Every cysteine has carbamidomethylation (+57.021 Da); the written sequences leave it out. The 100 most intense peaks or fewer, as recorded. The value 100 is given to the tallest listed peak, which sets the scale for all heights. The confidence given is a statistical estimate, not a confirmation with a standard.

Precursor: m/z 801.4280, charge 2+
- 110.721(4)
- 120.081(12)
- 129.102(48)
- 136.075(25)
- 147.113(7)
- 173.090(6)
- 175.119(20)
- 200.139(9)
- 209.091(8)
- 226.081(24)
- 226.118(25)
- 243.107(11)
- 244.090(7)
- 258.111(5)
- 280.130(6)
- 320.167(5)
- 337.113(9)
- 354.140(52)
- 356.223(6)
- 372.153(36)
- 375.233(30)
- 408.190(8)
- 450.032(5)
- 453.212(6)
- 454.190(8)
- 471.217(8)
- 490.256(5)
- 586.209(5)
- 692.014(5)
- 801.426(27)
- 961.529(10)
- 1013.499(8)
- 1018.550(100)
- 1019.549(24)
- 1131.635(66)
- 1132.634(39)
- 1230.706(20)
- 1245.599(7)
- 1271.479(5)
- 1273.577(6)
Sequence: ENQVIGSGTLLDTVR, very strong, 99%
Modifications: none | Molecular formula: C67H116N20O25 | Precursor mass error: -0.4 ppm | Explained intensity: 69% | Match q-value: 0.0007 | Order not fixed by the main ion series: E1-N2, S7-L11, T13-V14
Ions assigned:
y10 1018.550
y11 1131.635
b3-H2O 354.140
y11 M+1 1132.634
b3 372.153
y3 375.233
precursor²⁺ 801.426
b2-H2O 226.081
y10 M+1 1019.549
y1 175.119
y12 1230.706
int(NQ) 243.107
y9 961.529
b4 471.217
b4-NH3 454.190
b2 244.090
b4-H2O 453.212
y4 490.256

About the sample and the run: Recorded for this sample: organism: human gut metagenome; material: feces. For digestion, trypsin was used. The mass spectrometer was Q Exactive HF.